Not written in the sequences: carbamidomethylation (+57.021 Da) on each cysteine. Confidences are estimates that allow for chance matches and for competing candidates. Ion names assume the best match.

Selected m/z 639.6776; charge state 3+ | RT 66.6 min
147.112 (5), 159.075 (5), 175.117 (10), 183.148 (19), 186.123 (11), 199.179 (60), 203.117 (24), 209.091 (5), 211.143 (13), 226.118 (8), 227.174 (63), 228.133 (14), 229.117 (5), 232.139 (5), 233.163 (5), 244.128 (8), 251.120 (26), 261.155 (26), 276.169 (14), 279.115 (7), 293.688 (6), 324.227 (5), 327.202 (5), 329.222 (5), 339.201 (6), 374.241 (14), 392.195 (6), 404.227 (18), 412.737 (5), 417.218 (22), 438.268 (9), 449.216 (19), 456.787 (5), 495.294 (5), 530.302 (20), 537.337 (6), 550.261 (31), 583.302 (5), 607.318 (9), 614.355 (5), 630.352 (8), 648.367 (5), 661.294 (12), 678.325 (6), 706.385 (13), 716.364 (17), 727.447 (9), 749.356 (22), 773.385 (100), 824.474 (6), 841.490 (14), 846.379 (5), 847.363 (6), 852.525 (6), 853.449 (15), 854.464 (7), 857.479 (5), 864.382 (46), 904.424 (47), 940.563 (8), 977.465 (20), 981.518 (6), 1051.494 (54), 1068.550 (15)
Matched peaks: y_1+ (147.112); y_2+ (261.155); y_3+ (392.195); y_4+ (449.216); y_5+ (550.261); y_6+ (678.325); y_7+ (749.356); y_8+ (864.382); y_9+ (977.465); b_2+ (276.169); b_3+ (404.227); b_5+ (614.355); b_6+ (727.447); b_7+ (841.490); b_8+ (940.563); y_2-NH3+ (244.128); y_6-NH3+ (661.294); y_8-H2O+ (846.379); y_8-NH3+ (847.363); b_7-NH3++ (412.737); int. PIL (324.227); int. LNV (327.202); int. QPI (339.201); int. PILN (438.268); int. PILNV (537.337)
Proposed peptide: FKQPILNVLDAQTGMNK
Reliability: very strong
Close rivals: none close
Modifications: none
Monoisotopic mass: 1916.0190 Da
Intensity explained: 32%
Cleavages seen: 14 of 16
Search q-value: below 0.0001
Source protein: Putative monohem cytochrome c (NITMOv2_3641, A0A0K2GGE8)
Location: 123-139
Organism: Nitrospira moscoviensis
Measured neutral mass: 1916.011 Da
Order not fixed by the main ion series: F1-K2, P4-I5
Another precursor seems to contribute: LPSQFVMTLSR (2+, m/z 639.85): y_1+ (175.117); b_2+ (211.143); y_5+ (607.318); y_6+ (706.385); y_7+ (853.449); y_8+ (981.518); y_9+ (1068.550)

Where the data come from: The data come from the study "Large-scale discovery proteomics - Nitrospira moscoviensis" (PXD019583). This sample is of Nitrospira moscoviensis origin. Proteolytic enzyme: trypsin. The data come from Q Exactive.